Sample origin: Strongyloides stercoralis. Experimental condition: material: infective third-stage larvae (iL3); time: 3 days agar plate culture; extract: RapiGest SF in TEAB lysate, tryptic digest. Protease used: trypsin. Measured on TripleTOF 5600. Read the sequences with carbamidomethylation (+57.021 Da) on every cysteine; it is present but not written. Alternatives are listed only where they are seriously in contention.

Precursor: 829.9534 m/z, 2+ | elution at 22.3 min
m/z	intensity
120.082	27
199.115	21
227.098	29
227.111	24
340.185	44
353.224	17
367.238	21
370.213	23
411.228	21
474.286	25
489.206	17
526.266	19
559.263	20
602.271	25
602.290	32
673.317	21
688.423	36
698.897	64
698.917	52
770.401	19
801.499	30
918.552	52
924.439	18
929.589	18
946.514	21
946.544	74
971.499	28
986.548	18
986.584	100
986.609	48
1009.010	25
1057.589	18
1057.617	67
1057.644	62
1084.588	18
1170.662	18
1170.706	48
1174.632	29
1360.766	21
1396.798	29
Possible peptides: {"FDPELAGQILTWIR": 0.99}
Formula: C78H119N19O21 | Theoretical neutral mass: 1657.8828 Da | Backbone bonds with an ion: 8 of 13 | Protein match: Calponin-homology (CH) domain-containing protein (A0A0K0EFK2) | Protein positions: 21-34 | Species: Strongyloides stercoralis | Measured neutral mass: 1657.892 Da | Residues the ladder does not order: F1-D2, P3-E4, G7-Q8, W12-R14
Explained peaks: 120.082 -> imm F; 370.213 -> internal-LAGQ; 411.228 -> internal-PELA; 474.286 -> y3; 489.206 -> b4; 602.290 -> b5; 673.317 -> b6; 688.423 -> y5; 698.897 -> y12++; 801.499 -> y6; 971.499 -> b9; 986.584 -> y8; 1057.617 -> y9; 1084.588 -> b10; 1170.706 -> y10; 1396.798 -> y12